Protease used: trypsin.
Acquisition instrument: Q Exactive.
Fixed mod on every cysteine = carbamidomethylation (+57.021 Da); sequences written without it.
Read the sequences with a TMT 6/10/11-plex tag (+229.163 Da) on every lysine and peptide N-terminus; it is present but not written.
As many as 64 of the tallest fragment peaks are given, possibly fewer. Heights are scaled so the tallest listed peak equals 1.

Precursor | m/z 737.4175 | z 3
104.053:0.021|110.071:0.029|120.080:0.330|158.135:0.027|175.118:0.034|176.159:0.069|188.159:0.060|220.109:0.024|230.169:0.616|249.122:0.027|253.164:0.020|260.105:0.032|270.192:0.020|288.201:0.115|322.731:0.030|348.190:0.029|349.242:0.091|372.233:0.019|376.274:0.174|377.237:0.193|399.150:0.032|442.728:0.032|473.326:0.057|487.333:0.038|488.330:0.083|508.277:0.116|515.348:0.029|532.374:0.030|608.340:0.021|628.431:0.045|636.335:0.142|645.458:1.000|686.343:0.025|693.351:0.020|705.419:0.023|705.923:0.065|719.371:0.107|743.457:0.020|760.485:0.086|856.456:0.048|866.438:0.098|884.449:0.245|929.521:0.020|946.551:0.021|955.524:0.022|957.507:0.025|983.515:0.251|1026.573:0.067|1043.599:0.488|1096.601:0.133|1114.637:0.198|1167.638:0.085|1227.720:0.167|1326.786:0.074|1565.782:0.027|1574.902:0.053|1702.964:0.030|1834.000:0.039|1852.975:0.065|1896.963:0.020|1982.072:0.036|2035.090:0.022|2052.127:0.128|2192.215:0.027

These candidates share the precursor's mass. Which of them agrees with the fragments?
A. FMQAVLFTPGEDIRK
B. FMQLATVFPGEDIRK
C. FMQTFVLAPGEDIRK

C (FMQTFVLAPGEDIRK).

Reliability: 0.99
Peak assignments: 376.274 [y1], 532.374 [y2], 645.458 [y3], 760.485 [y4], 946.551 [y6], 1043.599 [y7], 1114.637 [y8], 1227.720 [y9], 1326.786 [y10], 1574.902 [y12], 1702.964 [y13], 1834.000 [y14], 377.237 [b1], 508.277 [b2], 636.335 [b3], 884.449 [b5], 983.515 [b6], 1096.601 [b7], 1167.638 [b8], 1565.782 [b12], 515.348 [y2-NH3], 628.431 [y3-NH3], 743.457 [y4-NH3], 372.233 [y4-NH3(2+)], 929.521 [y6-NH3], 1026.573 [y7-NH3], 719.371 [b4-H2O], 866.438 [b5-H2O], 349.242 [a1], 608.340 [a3], 856.456 [a5], 955.524 [a6], 249.122 [int TF], 260.105 [int MQ], 270.192 [int IR], 348.190 [int TFV], 399.150 [int PGED], 104.053 [immonium M], 120.080 [immonium F], 230.169 [whole tag]